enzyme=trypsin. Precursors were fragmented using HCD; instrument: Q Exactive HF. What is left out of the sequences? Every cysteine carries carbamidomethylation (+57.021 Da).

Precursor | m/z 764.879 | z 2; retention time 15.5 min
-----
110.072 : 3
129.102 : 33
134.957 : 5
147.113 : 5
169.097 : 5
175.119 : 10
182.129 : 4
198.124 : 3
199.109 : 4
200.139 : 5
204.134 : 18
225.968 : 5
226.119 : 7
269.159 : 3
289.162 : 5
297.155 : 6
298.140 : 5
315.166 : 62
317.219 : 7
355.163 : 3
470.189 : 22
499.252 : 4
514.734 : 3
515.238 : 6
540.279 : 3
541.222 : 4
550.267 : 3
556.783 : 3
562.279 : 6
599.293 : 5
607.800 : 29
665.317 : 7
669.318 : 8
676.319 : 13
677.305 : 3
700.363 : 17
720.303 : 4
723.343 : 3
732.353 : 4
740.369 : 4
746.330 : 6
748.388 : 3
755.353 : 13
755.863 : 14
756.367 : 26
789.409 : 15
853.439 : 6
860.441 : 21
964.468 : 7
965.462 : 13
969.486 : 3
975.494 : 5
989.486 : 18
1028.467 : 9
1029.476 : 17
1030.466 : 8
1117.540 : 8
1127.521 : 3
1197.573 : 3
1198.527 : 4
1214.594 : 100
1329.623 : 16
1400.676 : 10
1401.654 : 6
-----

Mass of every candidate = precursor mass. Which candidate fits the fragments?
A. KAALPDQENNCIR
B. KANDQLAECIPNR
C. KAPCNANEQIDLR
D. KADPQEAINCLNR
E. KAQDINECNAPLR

Best fit: D

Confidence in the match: high, 99%
Peaks accounted for: y1 = 175.12, y2 = 289.16, y4 = 562.28, y5 = 676.32, y6 = 789.41, y7 = 860.44, y8 = 989.49, y9 = 1117.54, y10 = 1214.59, y10++ = 607.80, y11 = 1329.62, y11++ = 665.32, y12 = 1400.68, b2 = 200.14, b3 = 315.17, b5 = 540.28, b6 = 669.32, b7 = 740.37, b8 = 853.44, b10 = 1127.52, y9-H2O++ = 550.27, y10-NH3 = 1197.57, y10-NH3++ = 599.29, b2-H2O = 182.13, b3-H2O = 297.16, b3-NH3 = 298.14, b7-NH3 = 723.34, parent-NH3++ = 756.37, int(PQ-CO) = 198.12, int(PQ) = 226.12, int(PQE) = 355.16, int(DPQE) = 470.19